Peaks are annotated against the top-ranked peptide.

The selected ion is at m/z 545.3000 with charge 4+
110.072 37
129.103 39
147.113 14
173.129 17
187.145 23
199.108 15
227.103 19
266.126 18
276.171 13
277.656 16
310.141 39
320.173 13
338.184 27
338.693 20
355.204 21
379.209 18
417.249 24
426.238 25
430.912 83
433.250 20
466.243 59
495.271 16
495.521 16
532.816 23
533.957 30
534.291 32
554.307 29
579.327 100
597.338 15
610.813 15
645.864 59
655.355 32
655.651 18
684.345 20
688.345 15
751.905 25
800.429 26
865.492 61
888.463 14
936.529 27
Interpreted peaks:
147.113  y(1) +K
417.249  y(4) +GNV
554.307  y(5) +H
277.656  y(5)++
655.355  y(6) +T
865.492  y(8) +PI
433.250  y(8)++
936.529  y(9) +A
532.816  y(10)++ +K
597.338  y(11)++ +E
645.864  y(12)++ +P
430.912  y(12)+++
751.905  y(14)++ +PD
800.429  y(15)++ +P
533.957  y(15)+++
495.271  y(18)++++ +HQL
338.184  b(3) +SLH
466.243  b(4) +Q
579.327  b(5) +L
338.693  b(6)++ +P
888.463  b(8) +PD
129.103  y(1)-H2O
320.173  b(3)-H2O
173.129  a(2)
199.108  PE-CO internal
227.103  PE internal
266.126  HQ internal
310.141  PPD internal
379.209  LHQ internal
426.238  PEKA internal
110.072  H immonium
495.521  y(18)++++ isotope
534.291  y(15)+++ isotope
Best candidate: SLHQLPPDPEKAPITHGNVK
Probability: 99%
Formula: C97H156N28O29
Matched intensity: 89%
Protein's organism: Homo sapiens
Order not shown by the fragments: S1-L2, P7-D8, P13-I14, G17-V19

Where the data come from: This sample is of Homo sapiens origin. Peptides were produced with trypsin as the protease. The spectra were recorded with HCD fragmentation.